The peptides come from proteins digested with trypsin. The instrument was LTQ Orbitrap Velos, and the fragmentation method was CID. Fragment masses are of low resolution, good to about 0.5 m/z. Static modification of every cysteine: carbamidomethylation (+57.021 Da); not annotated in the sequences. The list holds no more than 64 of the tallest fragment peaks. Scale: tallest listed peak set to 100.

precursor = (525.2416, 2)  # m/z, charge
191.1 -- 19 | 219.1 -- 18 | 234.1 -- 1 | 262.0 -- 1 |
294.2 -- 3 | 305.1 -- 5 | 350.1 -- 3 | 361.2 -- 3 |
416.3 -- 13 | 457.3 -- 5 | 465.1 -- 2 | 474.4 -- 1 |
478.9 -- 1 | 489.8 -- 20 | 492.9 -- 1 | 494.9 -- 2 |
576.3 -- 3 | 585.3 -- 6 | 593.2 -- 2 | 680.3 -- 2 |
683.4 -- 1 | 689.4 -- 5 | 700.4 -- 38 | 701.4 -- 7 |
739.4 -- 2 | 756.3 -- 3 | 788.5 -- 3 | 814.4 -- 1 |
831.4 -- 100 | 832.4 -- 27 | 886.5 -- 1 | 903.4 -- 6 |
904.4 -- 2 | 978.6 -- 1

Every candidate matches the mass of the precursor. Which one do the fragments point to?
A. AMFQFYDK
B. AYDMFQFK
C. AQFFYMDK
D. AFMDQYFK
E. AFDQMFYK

D
The counts of b and y ions that match are 7 for A, 7 for B, 5 for C, 14 for D and 9 for E.

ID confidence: 99%
Fragment assignments:
- 294.2: y2+
- 457.3: y3+
- 585.3: y4+
- 700.4: y5+
- 831.4: y6+
- 416.3: y6++
- 489.8: y7++
- 219.1: b2+
- 350.1: b3+
- 593.2: b5+
- 756.3: b6+
- 903.4: b7+
- 576.3: b5-NH3+
- 191.1: a2+
- 701.4: y5+ iso1
- 832.4: y6+ iso1
- 904.4: b7+ iso1